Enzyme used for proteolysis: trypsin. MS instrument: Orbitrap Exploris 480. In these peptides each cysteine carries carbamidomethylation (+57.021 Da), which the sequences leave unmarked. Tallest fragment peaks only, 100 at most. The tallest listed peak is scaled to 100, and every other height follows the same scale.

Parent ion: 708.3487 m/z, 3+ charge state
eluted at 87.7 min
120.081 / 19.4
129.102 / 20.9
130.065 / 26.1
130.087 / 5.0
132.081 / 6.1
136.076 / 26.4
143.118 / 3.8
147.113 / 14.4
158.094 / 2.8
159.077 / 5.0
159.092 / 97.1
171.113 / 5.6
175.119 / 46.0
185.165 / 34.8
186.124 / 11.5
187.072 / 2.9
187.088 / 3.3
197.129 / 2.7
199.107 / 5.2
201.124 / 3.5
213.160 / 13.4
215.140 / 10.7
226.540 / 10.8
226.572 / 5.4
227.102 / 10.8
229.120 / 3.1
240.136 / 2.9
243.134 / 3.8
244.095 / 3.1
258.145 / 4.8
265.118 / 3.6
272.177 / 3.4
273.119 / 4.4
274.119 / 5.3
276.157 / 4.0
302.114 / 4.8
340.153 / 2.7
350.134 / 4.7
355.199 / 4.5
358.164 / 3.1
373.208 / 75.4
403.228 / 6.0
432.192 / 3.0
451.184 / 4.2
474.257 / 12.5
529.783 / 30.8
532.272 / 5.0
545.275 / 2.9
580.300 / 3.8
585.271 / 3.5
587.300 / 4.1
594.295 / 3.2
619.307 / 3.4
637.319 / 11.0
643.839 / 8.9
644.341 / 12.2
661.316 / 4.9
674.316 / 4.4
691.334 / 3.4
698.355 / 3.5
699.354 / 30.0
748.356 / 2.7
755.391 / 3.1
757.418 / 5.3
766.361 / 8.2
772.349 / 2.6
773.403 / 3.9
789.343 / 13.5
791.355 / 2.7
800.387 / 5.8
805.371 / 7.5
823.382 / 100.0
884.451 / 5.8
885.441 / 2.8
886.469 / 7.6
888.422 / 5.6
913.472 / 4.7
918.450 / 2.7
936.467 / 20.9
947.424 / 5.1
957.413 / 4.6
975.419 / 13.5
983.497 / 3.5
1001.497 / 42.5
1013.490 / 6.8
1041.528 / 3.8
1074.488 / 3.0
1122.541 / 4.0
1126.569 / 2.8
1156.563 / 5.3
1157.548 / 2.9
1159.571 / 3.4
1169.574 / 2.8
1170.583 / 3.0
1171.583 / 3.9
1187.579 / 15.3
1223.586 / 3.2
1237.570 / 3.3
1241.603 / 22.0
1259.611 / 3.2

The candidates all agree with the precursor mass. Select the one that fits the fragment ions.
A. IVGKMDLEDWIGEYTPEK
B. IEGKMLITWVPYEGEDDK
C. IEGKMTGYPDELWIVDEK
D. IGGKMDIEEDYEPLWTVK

Selected: A, IVGKMDLEDWIGEYTPEK.

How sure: 99%
Labelled peaks:
* 147.113 = y1
* 276.157 = y2
* 373.208 = y3
* 474.257 = y4
* 637.319 = y5
* 766.361 = y6
* 823.382 = y7
* 936.467 = y8
* 1122.541 = y9
* 1237.570 = y10
* 213.160 = b2
* 644.341 = b6
* 886.469 = b8
* 1001.497 = b9
* 1187.579 = b10
* 594.295 = b10++
* 129.102 = y1-H2O
* 130.087 = y1-NH3
* 258.145 = y2-H2O
* 355.199 = y3-H2O
* 229.120 = y4-NH3++
* 619.307 = y5-H2O
* 748.356 = y6-H2O
* 805.371 = y7-H2O
* 918.450 = y8-H2O
* 947.424 = y16-NH3++
* 1169.574 = b10-H2O
* 185.165 = a2
* 143.118 = IG-CO internal
* 159.077 = GE-CO internal
* 171.113 = IG internal
* 186.124 = GK internal
* 187.072 = GE internal
* 199.107 = TP internal
* 215.140 = LE-CO internal
* 227.102 = PE internal
* 243.134 = LE internal
* 265.118 = YT internal
* 274.119 = DW-CO internal
* 302.114 = DW internal
* 340.153 = DLE-H2O internal
* 350.134 = GEY internal
* 358.164 = DLE internal
* 432.192 = GKMD internal
* 451.184 = GEYT internal
* 136.076 = imm(Y)
* 159.092 = imm(W)
* 1170.583 = b10-H2O iso1
* 1171.583 = b10-H2O iso2